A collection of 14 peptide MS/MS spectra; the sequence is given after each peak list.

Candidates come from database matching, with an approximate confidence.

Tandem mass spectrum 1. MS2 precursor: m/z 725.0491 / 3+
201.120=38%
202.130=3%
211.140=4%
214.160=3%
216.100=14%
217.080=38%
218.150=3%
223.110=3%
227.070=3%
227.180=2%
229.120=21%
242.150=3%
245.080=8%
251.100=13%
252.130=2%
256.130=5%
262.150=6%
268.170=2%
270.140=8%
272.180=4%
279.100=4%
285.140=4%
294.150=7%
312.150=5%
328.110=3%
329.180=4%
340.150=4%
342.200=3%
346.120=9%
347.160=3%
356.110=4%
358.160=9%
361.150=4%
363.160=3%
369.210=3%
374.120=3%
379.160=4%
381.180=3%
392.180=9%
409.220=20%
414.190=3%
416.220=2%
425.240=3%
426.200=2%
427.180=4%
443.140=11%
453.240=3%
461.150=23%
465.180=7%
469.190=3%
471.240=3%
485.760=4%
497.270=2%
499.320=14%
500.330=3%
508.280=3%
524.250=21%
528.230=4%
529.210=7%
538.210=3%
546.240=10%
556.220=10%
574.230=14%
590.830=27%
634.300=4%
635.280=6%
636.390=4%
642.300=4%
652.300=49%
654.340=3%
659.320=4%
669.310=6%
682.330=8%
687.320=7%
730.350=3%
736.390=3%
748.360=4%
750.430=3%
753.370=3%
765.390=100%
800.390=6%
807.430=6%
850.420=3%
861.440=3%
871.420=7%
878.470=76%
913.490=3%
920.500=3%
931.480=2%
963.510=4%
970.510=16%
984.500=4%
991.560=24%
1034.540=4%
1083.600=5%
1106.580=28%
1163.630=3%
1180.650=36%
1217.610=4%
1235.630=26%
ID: DLYSQISSVPIGYNHPALAK, very strong
Bond coverage: 10 of 19
What each peak is:
a2 201.120
y2 218.150
b2 229.120
b3 392.180
y9++ 485.760
y5 499.320
y11++ 590.830
y6 636.390
y7 750.430
y8 913.490
y9 970.510
y10 1083.600
y11-NH3 1163.630
y11 1180.650

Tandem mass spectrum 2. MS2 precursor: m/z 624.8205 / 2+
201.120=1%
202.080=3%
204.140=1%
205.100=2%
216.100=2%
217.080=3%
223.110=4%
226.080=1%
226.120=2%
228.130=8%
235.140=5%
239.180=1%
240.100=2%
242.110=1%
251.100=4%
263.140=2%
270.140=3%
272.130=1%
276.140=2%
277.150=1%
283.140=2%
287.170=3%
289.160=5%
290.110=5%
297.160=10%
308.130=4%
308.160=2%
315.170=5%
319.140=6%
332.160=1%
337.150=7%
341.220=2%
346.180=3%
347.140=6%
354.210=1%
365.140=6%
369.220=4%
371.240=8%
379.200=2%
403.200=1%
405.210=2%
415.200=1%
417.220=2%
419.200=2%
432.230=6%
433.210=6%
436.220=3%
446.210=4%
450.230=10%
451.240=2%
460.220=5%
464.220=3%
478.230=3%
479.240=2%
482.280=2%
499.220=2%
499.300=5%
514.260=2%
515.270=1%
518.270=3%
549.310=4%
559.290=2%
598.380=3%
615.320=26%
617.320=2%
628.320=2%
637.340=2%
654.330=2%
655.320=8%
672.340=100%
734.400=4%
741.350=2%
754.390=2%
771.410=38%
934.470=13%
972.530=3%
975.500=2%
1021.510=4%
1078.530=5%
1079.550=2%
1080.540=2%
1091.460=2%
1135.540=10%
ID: LGGSYVGPTQNR, very strong
Bond coverage: 10 of 11
What each peak is:
GGS internal 202.080
b3 228.130
SY internal 251.100
YV internal 263.140
y2-NH3 272.130
a4 287.170
y2 289.160
b4-H2O 297.160
b4 315.170
y3 417.220
b5-H2O 460.220
b5 478.230
y4 518.270
b6-H2O 559.290
y5 615.320
y6-H2O 654.330
y6-NH3 655.320
y6 672.340
y7-NH3 754.390
y7 771.410
y8 934.470
y9 1021.510
y10 1078.530
y11 1135.540

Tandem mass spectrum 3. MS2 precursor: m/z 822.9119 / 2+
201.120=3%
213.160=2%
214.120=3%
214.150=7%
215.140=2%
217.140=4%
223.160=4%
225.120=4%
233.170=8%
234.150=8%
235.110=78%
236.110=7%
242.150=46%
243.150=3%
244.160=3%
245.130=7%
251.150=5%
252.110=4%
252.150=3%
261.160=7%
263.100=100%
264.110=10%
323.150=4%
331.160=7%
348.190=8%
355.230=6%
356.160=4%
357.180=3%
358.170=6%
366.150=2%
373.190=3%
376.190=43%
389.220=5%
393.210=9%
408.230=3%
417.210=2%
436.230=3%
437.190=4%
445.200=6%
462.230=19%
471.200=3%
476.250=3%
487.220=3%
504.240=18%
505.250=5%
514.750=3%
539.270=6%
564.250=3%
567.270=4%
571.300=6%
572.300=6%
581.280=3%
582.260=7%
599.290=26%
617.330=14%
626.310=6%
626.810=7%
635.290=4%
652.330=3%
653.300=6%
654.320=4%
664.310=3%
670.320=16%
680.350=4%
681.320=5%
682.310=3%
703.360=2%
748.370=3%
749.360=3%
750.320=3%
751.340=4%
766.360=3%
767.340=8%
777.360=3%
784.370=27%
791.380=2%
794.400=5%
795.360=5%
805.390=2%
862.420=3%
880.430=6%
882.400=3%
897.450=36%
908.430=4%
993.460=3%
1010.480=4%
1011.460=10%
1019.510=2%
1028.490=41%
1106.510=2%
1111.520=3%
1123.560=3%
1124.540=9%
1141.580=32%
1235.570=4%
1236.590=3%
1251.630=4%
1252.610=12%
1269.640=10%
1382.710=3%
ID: DFLQLMLNAHNNSK, very strong
Bond coverage: 10 of 13
What each peak is:
a2 235.110
LQ internal 242.150
LM internal 245.130
HN internal 252.110
FL internal 261.160
b2 263.100
y3-NH3 331.160
y3 348.190
b3-H2O 358.170
HNN internal 366.150
QLM internal 373.190
b3 376.190
FLQ internal 389.220
LNAH internal 436.230
NAHN internal 437.190
y4-NH3 445.200
y4 462.230
a4 476.250
b4-NH3 487.220
b4 504.240
y9++ 514.750
y10++ 571.300
y5-H2O 581.280
y5-NH3 582.260
y5 599.290
b5 617.330
y11-H2O++ 626.310
y11-NH3++ 626.810
y6-NH3 653.300
y6 670.320
b6 748.370
y7-H2O 766.360
y7-NH3 767.340
y7 784.370
y8-NH3 880.430
y8 897.450
y9-H2O 1010.480
y9-NH3 1011.460
y9 1028.490
y10-H2O 1123.560
y10-NH3 1124.540
y10 1141.580
y11-H2O 1251.630
y11-NH3 1252.610
y11 1269.640
y12 1382.710

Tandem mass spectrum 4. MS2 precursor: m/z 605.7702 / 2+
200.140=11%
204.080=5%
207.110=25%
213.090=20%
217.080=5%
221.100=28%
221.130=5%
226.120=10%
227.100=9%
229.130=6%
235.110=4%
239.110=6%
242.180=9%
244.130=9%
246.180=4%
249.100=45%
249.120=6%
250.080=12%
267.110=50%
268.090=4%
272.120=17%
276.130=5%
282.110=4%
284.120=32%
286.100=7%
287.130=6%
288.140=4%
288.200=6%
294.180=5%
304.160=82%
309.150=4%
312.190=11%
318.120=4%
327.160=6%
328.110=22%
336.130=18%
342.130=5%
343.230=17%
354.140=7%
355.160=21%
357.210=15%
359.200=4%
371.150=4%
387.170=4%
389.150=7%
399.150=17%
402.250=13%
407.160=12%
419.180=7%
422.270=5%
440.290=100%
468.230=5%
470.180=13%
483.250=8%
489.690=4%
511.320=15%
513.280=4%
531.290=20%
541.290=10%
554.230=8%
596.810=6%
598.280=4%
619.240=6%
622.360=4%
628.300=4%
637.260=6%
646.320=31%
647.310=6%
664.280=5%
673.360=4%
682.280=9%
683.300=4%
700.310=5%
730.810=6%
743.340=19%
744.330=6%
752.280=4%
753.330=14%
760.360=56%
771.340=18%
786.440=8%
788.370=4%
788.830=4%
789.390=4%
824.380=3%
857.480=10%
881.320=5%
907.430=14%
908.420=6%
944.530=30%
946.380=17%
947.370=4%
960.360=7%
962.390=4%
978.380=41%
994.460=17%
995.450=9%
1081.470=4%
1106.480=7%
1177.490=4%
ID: ESSFNDENLR, very strong
Bond coverage: 8 of 9
What each peak is:
b2 217.080
b3-H2O 286.100
y2 288.200
y3 402.250
y4-H2O 513.280
y4 531.290
y5-H2O 628.300
y5 646.320
y6-NH3 743.340
y6 760.360
y7 907.430
y8 994.460
y9 1081.470

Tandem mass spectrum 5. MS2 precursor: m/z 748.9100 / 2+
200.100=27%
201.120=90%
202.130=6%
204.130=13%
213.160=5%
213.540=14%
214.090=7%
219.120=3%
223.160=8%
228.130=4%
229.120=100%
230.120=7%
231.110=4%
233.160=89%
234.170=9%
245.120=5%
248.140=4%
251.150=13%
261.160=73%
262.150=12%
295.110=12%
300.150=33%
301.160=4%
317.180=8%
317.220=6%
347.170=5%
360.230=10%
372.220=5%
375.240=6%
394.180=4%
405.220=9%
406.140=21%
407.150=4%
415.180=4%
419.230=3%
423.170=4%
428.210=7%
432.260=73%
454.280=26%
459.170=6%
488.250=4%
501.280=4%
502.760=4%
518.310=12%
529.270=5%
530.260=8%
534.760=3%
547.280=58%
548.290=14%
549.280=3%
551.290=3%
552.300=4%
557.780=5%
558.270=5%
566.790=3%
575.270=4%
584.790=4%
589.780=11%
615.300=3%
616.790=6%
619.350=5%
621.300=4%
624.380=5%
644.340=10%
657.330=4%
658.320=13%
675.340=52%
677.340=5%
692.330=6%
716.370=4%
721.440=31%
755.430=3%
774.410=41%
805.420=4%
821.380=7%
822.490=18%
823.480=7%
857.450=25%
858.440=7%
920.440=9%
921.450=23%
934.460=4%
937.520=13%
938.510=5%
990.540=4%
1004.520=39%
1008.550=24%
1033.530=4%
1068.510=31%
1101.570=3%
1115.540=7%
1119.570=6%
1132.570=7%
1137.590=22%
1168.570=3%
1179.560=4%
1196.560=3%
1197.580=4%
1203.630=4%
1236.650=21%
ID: FIVEADTPGIHIGK, very strong
Bond coverage: 9 of 13
What each peak is:
b2 261.160
y3 317.220
b3 360.230
y4 454.280
PGIHI internal 518.310
y6 624.380
b6-H2O 657.330
b6 675.340
y7 721.440
y8 822.490
y9 937.520
y10-H2O 990.540
y10 1008.550
y11-H2O 1119.570
y11 1137.590
y12 1236.650

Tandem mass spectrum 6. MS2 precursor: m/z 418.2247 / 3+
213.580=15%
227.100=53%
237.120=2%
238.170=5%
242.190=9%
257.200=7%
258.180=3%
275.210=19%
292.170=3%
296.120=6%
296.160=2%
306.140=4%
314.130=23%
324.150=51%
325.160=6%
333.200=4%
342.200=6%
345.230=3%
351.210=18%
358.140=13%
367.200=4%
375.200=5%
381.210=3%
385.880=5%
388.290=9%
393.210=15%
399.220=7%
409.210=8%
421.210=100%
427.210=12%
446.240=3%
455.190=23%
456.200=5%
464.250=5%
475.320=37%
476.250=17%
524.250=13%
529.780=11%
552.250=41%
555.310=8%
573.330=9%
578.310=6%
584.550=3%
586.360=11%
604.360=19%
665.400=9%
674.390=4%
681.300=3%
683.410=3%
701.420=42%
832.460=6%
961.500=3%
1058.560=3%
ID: PPPEMPESLKK, very strong
Bond coverage: 9 of 10
What each peak is:
y4++ 238.170
y2-H2O 257.200
y2-NH3 258.180
y2 275.210
b3 292.170
y6++ 351.210
y3 388.290
b4 421.210
y4 475.320
y9++ 529.780
b5 552.250
PESLK internal 555.310
y10++ 578.310
y5-H2O 586.360
y5 604.360
y6-H2O 683.410
y6 701.420
y7 832.460
y8 961.500
y9 1058.560

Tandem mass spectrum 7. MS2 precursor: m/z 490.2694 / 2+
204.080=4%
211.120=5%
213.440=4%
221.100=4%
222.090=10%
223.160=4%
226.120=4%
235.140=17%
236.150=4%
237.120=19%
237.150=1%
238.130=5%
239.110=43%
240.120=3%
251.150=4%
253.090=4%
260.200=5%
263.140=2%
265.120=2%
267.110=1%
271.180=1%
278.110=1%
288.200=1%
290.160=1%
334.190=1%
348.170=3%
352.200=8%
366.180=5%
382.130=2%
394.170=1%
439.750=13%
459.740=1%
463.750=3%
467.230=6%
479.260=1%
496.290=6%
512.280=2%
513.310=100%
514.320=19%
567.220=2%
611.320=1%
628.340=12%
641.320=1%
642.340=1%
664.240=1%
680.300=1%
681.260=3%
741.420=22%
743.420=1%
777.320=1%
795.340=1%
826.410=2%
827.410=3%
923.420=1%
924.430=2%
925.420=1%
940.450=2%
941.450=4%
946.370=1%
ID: THLDPQLR, very strong
Bond coverage: 5 of 7
What each peak is:
a2 211.120
b2-H2O 221.100
b2 239.110
HL internal 251.150
y2-NH3 271.180
y2 288.200
b3-H2O 334.190
b3 352.200
y7++ 439.750
b4 467.230
y4-NH3 496.290
y4 513.310
y5-NH3 611.320
y5 628.340
y6 741.420

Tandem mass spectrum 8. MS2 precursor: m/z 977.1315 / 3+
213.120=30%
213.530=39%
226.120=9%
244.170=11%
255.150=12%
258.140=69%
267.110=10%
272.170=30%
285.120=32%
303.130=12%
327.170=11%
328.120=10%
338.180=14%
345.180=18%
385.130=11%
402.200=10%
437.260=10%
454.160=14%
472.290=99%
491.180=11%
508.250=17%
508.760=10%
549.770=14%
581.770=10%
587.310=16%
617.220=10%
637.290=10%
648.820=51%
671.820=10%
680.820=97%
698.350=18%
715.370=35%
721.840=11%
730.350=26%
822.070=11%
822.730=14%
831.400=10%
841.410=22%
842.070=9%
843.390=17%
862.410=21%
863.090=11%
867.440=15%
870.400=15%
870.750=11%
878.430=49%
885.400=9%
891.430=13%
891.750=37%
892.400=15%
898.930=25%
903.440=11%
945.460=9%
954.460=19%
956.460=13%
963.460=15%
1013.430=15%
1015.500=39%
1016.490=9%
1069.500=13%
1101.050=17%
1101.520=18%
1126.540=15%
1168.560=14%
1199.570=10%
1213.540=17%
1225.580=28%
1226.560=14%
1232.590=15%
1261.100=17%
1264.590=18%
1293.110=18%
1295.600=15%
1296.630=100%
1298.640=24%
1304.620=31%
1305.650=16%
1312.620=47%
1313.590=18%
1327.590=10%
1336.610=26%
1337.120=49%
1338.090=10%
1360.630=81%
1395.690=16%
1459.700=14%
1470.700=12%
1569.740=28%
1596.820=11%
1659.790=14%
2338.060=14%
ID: SAVSGPDDYLQHSIVPTM[+15.9949]HYQDSLPR, strong
Bond coverage: 15 of 25
What each peak is:
y2-NH3 255.150
b3 258.140
y2 272.170
b4-H2O 327.170
HSI internal 338.180
b4 345.180
b5 402.200
y4 472.290
y8++ 508.250
y9-CH4SO++ 549.770
y9++ 581.770
y5 587.310
y11-CH4SO++ 648.820
y11-H2O++ 671.820
y11++ 680.820
y6-NH3 698.350
y6 715.370
y12-NH3++ 721.840
y12++ 730.350
y7 878.430
y15++ 898.930
y16-NH3++ 954.460
y8 1015.500
y18++ 1101.050
y10-CH4SO 1199.570
y21-CH4SO++ 1232.590
y22-CH4SO++ 1261.100
y21++ 1264.590
y22++ 1293.110
y11-CH4SO 1296.630
y23-CH4SO++ 1304.620
y23++ 1336.610
y23++ isotope 1337.120
y11 1360.630
y12-CH4SO 1395.690
y12 1459.700
b14 1470.700
b15 1569.740
y14 1659.790

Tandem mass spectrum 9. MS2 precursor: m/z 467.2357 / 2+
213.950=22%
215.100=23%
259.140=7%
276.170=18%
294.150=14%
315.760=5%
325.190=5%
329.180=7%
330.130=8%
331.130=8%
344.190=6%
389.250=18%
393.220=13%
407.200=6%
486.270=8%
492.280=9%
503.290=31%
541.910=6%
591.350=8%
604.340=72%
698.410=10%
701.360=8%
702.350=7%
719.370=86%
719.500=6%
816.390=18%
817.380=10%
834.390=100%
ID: VDDTNITR, very strong
Bond coverage: 6 of 7
What each peak is:
b2 215.100
y2-NH3 259.140
y2 276.170
TNI internal 329.180
b3 330.130
y3 389.250
y4-NH3 486.270
y4 503.290
y5 604.340
y6-H2O 701.360
y6-NH3 702.350
y6 719.370
y7-H2O 816.390
y7-NH3 817.380
y7 834.390

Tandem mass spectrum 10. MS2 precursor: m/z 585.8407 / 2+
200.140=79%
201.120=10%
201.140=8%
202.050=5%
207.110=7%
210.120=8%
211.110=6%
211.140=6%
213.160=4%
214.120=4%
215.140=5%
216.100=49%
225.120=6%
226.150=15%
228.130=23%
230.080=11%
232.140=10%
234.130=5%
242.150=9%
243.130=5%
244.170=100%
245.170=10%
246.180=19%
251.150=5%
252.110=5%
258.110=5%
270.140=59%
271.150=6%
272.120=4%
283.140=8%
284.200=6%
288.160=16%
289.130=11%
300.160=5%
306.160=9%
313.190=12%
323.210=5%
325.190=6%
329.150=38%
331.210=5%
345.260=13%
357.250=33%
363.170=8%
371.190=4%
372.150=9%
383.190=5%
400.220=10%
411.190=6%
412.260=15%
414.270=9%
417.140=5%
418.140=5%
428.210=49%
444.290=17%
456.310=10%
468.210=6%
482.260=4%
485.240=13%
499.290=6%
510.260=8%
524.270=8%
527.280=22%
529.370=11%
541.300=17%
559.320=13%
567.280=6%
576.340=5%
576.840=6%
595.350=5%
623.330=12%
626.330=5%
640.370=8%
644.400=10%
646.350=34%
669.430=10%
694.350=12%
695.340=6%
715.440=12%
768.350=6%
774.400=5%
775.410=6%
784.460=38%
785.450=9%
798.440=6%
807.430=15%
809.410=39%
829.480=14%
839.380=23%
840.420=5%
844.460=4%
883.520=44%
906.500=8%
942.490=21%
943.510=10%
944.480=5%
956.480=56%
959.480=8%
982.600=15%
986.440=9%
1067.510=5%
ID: STVVDNVVLPK, very strong
Bond coverage: 7 of 10
What each peak is:
y2 244.170
b3-H2O 270.140
b3 288.160
NVV internal 313.190
y3 357.250
y4 456.310
p-H2O++ 576.840
y6 669.430
y7 784.460
y8 883.520
y9 982.600

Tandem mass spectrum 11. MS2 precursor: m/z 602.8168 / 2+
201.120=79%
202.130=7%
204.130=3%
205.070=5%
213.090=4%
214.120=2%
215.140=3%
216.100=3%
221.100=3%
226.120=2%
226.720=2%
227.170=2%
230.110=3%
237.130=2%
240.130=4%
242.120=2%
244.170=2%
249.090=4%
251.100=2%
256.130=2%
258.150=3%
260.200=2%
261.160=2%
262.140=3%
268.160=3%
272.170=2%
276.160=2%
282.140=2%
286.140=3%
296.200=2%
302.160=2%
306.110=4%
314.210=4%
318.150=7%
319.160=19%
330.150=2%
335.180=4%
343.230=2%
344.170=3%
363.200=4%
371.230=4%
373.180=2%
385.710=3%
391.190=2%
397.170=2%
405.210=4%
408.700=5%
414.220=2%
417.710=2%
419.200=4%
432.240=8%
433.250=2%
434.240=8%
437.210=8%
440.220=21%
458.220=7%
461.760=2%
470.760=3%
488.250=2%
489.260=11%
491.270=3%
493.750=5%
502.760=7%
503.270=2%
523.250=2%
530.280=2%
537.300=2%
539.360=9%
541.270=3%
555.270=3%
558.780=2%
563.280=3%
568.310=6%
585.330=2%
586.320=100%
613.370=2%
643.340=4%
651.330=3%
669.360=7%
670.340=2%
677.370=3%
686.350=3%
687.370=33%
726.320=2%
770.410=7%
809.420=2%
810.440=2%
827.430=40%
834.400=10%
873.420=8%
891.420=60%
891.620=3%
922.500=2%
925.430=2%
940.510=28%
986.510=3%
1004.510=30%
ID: SILGM[+15.9949]TPGLGDK, very strong
Bond coverage: 9 of 11
What each peak is:
b2 201.120
M[+15.9949]T internal 249.090
TPG internal 256.130
y2 262.140
LGD internal 286.140
b3-H2O 296.200
GM[+15.9949]T internal 306.110
b3 314.210
LGM[+15.9949] internal 318.150
y3 319.160
y7-H2O++ 335.180
b4 371.230
y8-H2O++ 408.700
y8++ 417.710
y4 432.240
y9-H2O++ 437.210
y10-CH4SO++ 470.760
y5 489.260
y10-H2O++ 493.750
y10++ 502.760
y6-H2O 568.310
y6 586.320
y7-H2O 669.360
y7-NH3 670.340
y7 687.370
y8-CH4SO 770.410
y9-CH4SO 827.430
y8 834.400
y9-H2O 873.420
y9 891.420
y10-CH4SO 940.510
y10-H2O 986.510
y10 1004.510

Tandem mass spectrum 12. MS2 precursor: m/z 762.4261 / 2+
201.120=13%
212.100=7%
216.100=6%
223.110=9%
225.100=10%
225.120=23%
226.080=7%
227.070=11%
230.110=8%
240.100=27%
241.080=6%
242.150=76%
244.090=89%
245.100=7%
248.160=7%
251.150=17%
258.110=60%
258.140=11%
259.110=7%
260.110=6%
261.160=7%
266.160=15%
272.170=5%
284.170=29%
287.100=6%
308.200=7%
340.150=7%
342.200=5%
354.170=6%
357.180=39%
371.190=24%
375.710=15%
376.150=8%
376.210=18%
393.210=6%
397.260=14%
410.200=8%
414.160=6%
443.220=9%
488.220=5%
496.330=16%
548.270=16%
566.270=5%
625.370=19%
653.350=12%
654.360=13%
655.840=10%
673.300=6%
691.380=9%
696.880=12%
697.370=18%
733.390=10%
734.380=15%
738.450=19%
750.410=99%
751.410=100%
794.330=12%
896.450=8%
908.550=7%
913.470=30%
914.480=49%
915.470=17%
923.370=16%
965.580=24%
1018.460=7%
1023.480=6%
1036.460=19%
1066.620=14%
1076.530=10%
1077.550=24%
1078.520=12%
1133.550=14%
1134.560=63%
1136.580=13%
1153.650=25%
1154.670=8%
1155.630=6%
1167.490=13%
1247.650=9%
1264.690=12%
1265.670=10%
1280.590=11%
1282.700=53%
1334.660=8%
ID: IQESTGGIIEVLHK, very strong
Bond coverage: 10 of 13
What each peak is:
TGG internal 216.100
b2-NH3 225.120
b2 242.150
y2-H2O 266.160
y2 284.170
IEV internal 342.200
b3-NH3 354.170
b3 371.190
y3 397.260
y4 496.330
y5 625.370
y13-H2O++ 696.880
y13-NH3++ 697.370
y6 738.450
y8 908.550
y9 965.580
y10 1066.620
y11 1153.650
y12-H2O 1264.690
y12-NH3 1265.670
y12 1282.700

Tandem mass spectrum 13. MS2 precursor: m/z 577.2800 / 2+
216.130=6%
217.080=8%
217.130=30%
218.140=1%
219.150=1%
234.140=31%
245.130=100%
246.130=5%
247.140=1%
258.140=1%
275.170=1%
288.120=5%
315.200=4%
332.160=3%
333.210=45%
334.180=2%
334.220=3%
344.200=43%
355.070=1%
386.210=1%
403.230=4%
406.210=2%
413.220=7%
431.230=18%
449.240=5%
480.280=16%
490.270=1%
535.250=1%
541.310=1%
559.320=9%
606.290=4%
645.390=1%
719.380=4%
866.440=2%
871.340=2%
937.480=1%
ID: TDAFLAEMQK, strong
Bond coverage: 7 of 9
What each peak is:
b2 217.080
y2-NH3 258.140
y2 275.170
b3 288.120
y3 406.210
y4 535.250
y5 606.290
y6 719.380
y7 866.440
y8 937.480

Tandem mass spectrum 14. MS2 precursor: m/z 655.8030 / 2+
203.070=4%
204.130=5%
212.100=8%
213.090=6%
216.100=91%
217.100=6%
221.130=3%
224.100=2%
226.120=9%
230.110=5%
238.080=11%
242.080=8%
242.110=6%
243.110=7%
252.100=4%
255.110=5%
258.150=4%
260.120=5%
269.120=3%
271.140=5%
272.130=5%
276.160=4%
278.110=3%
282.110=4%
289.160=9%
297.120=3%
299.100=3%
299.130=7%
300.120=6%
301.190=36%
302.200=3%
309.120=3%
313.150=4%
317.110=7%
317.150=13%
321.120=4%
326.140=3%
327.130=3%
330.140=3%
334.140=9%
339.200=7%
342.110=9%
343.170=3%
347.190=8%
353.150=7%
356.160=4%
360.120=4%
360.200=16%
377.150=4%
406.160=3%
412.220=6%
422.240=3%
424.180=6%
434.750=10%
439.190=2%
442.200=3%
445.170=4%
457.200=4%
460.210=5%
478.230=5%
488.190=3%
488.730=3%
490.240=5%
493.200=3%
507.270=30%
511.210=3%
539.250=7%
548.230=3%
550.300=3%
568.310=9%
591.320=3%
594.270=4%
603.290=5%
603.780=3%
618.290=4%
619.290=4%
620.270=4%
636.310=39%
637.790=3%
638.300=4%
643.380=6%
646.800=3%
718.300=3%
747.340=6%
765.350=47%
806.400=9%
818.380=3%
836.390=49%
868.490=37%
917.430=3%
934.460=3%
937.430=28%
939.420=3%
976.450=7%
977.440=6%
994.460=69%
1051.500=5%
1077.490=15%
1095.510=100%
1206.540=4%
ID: SQTGTAEEFANR, very strong
Bond coverage: 9 of 11
What each peak is:
b2 216.100
y2-NH3 272.130
y2 289.160
b3-H2O 299.130
b3-NH3 300.120
b3 317.150
y3-NH3 343.170
b4-H2O 356.160
y3 360.200
EEF internal 406.160
b5-H2O 457.200
y8-H2O++ 460.210
y9-H2O++ 488.730
y4-NH3 490.240
y4 507.270
y10-H2O++ 539.250
y11-H2O++ 603.290
y11-NH3++ 603.780
y5-H2O 618.290
y5-NH3 619.290
y5 636.310
p-H2O++ 646.800
y6-H2O 747.340
y6 765.350
y7-H2O 818.380
y7 836.390
y8 937.430
y9-H2O 976.450
y9-NH3 977.440
y9 994.460
y10-H2O 1077.490
y10 1095.510
y11-NH3 1206.540

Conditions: Derived from Rattus norvegicus. The study compares the hepatotoxicity of 3-n-butylphthalide and its major metabolites in primary human and rat hepatocytes, and maps covalent protein adducts formed by the reactive metabolite 3-OH-NBP. It also tests whether glutathione or N-acetylcysteine reduces these adducts. The single deposited run appears to be a control sample from rat hepatocytes. Digestion protease: trypsin. Acquisition instrument: Q Exactive HF-X.